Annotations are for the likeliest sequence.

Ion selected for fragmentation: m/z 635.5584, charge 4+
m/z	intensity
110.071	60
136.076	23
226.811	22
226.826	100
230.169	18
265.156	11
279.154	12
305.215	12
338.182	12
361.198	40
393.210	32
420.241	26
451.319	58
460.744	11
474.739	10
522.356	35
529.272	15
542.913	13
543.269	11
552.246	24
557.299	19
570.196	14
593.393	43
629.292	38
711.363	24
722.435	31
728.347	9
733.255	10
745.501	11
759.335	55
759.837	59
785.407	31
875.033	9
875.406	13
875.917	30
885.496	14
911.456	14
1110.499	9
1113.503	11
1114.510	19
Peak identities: [(451.32, "y1 +K[+304.2071]"), (522.36, "y2 +A"), (593.39, "y3 +A"), (722.44, "y4 +E"), (885.50, "y5 +Y"), (420.24, "b1 +[+304.2071]-D"), (557.30, "b2 +H"), (279.15, "b2++"), (785.41, "b4 +LD"), (393.21, "b4++"), (474.74, "b5++ +Y"), (543.27, "b6++ +H"), (629.29, "b8++ +GD"), (759.34, "b10++ +ME"), (552.25, "b11+++ +H"), (110.07, "imm(H)"), (136.08, "imm(Y)"), (305.22, "cleaved tag"), (759.84, "b10++ isotope")]
Candidate: [+304.2071]-DHLDYHGDMEHYEAAK[+304.2071], very high
Chemical formula: C99[13C]14H165N25[15N]4O35S
Theoretical neutral mass: 2538.2095 Da
Error: -2.0 ppm
Explained intensity: 59%
Backbone bonds with an ion: 12 of 15
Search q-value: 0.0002
Observed mass: 2538.204 Da
Stretches of unproven order: L3-D4, G7-D8, M9-E10

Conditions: Proteins were cut into peptides with trypsin. Data acquired on Orbitrap Fusion Lumos.